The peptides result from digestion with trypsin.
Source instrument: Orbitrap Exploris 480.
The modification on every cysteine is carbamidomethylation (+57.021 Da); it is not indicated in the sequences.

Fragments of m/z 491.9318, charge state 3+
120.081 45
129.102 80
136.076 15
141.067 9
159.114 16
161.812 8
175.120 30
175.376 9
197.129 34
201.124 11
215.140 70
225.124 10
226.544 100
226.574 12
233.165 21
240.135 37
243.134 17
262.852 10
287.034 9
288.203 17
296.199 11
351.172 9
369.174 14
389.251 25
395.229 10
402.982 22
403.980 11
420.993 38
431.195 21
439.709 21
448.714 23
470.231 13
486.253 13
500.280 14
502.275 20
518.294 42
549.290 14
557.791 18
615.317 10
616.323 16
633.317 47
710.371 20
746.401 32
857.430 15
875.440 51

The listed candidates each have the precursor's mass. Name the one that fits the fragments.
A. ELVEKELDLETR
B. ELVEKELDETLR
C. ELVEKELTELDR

Answer: B, ELVEKELDETLR. Matched b and y ions: 8 for A, 10 for B and 7 for C.

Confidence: very strong
Fragment matches: 175.120 y(1); 215.140 a(2); 225.124 b(2)-18; 243.134 b(2); 288.203 y(2); 389.251 y(3); 470.231 b(8)-17^2+; 486.253 precursor-17^3+; 500.280 y(4)-18; 502.275 y(8)^2+; 518.294 y(4); 557.791 y(9)-18^2+; 615.317 y(5)-18; 616.323 y(10)^2+; 633.317 y(5); 710.371 b(6)-18; 746.401 y(6); 857.430 y(7)-18; 875.440 y(7)